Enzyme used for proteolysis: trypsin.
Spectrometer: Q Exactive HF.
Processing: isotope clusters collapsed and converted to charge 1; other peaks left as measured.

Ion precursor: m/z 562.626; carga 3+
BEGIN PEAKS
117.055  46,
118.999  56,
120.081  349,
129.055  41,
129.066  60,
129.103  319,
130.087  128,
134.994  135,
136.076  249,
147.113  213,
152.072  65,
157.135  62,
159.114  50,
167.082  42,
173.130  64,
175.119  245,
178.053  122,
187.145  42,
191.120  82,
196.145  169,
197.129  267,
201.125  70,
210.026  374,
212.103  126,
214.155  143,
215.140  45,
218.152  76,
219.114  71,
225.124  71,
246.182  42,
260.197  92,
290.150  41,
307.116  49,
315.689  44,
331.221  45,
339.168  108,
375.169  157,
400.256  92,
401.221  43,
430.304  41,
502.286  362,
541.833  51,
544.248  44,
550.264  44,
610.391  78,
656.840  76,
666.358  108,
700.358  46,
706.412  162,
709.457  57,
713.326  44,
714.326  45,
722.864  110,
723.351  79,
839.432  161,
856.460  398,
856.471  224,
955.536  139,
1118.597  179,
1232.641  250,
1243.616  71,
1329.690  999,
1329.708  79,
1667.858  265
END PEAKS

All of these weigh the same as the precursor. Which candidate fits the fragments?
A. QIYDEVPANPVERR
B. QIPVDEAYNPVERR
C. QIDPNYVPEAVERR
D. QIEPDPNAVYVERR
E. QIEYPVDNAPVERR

Best fit: C

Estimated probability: 99%
Fragment annotation:
- 136.076: Y immonium
- 175.119: y1
- 214.155: a2
- 225.124: b2-NH3
- 315.689: y5++
- 331.221: y2
- 339.168: b3-H2O
- 375.169: internal-PNY
- 550.264: b5-H2O
- 656.840: y11-NH3++
- 713.326: b6-H2O
- 722.864: y12++
- 839.432: y7-NH3
- 856.460: y7
- 955.536: y8
- 1118.597: y9
- 1232.641: y10
- 1329.690: y11